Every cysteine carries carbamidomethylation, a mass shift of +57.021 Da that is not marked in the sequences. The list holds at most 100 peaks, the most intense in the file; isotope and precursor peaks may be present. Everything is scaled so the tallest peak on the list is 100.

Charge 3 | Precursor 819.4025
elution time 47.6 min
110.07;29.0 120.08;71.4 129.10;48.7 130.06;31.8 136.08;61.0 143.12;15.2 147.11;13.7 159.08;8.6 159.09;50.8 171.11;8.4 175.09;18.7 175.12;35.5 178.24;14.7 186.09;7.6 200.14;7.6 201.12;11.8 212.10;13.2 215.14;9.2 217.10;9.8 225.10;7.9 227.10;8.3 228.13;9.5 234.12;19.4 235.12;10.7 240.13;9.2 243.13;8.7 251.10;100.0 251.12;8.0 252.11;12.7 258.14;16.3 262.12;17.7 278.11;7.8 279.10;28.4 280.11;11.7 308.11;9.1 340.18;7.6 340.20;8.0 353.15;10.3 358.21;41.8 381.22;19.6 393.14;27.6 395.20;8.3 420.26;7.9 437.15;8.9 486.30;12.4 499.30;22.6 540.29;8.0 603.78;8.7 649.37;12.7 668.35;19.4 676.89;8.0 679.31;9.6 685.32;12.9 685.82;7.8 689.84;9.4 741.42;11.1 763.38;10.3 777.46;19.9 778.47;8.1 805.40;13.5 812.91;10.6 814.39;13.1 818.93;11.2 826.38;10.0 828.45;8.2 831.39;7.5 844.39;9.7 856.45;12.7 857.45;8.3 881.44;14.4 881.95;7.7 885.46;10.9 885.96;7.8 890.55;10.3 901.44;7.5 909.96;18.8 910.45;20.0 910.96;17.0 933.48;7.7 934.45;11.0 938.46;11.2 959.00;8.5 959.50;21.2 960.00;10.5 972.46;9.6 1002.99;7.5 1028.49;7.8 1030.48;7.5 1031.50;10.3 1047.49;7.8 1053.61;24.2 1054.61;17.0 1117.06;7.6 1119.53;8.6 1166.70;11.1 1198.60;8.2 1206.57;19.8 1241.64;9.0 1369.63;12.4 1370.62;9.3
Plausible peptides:
1) DYNFFNSTDWLYLKYKPNK [very strong, 99%]
Mods: none | Monoisotopic mass: 2455.1848 Da | Precursor error: +0.3 ppm | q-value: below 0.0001 | Observed mass: 2455.186 Da
Assignments: 251.10 [a2], 120.08 [Imm-F], 136.08 [Imm-Y], 159.09 [Imm-W], 129.10 [y1-H2O], 358.21 [y3], 279.10 [b2], 393.14 [b3], 1053.61 [y8], 777.46 [y6], 1054.61 [y8 13C], 147.11 [y1], 649.37 [y5], 252.11 [a2 13C], 486.30 [y4], 1166.70 [y9], 885.46 [y14++], 890.55 [y7], 959.00 [y15++], 828.45 [y13++], 778.47 [y6 13C], 340.20 [y3-H2O], 676.89 [y10++], 420.26 [internal-KYK], 885.96 [y14++ 13C]

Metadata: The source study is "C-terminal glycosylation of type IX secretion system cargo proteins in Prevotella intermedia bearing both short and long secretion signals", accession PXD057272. Organism: Prevotella intermedia ATCC 25611 = DSM 20706. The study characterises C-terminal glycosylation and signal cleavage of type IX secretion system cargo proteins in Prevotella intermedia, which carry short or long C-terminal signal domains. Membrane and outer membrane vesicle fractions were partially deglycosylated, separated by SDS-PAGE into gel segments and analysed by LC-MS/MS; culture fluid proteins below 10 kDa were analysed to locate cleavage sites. Experimental condition: strain: ATCC 25611; medium: brain-heart infusion and tryptic soy broth with hemin, vitamin K and cysteine; time: 24 h growth. The protein sample was treated with trypsin for digestion. Mass spectrometer used: Orbitrap Fusion Lumos.